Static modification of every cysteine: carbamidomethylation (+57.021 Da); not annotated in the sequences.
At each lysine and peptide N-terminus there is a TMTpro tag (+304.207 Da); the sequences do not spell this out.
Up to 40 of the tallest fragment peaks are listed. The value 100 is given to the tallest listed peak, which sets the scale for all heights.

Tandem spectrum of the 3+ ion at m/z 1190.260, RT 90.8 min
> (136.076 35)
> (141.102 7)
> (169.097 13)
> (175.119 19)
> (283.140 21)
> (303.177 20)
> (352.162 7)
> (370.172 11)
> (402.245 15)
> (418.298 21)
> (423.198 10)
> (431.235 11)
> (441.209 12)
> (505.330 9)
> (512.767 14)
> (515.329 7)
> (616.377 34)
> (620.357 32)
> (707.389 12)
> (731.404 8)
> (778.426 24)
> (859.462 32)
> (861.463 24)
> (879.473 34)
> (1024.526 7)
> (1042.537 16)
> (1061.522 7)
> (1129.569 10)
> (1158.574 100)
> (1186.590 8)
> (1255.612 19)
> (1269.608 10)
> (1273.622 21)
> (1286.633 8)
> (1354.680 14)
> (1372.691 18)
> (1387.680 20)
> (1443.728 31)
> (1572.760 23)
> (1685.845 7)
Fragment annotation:
* 136.076 = imm. Y
* 141.102 = int. AP-CO
* 169.097 = int. AP
* 175.119 = y1
* 283.140 = int. PAN
* 303.177 = y2
* 370.172 = int. PANS
* 402.245 = y3
* 418.298 = b1
* 441.209 = int. PANSA
* 505.330 = b2
* 515.329 = y4
* 616.377 = y5
* 620.357 = b3
* 707.389 = b4
* 731.404 = y6
* 778.426 = b5
* 859.462 = y7
* 861.463 = b6-H2O
* 879.473 = b6
* 1024.526 = b7-H2O
* 1042.537 = b7
* 1061.522 = y9
* 1129.569 = b8
* 1158.574 = y10
* 1186.590 = b9
* 1255.612 = b10-H2O
* 1269.608 = y11-NH3
* 1273.622 = b10
* 1286.633 = y11
* 1354.680 = b11-H2O
* 1372.691 = b11
* 1387.680 = y12
* 1443.728 = b12
* 1572.760 = y14
* 1685.845 = y15
Top candidate: ISN[+0.9840]SATYSGSVAPANSALGQTQPSDQDTLVQR (firm, 99%)
Mods: deamidation on N3; Theoretical neutral mass: 3567.7614 Da; Matched intensity: 94%; Backbone bonds with an ion: 25 of 31; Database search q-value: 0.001; Protein: PDZ and LIM domain protein 5 (PDLIM5, Q96HC4); Location: 376-407; Measured neutral mass: 3567.758 Da

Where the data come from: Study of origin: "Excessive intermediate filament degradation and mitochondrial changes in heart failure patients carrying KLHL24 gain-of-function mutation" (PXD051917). The sample comes from Homo sapiens. The peptides come from proteins digested with trypsin. Tandem mass spectra were obtained on Orbitrap Exploris 480 by means of HCD fragmentation.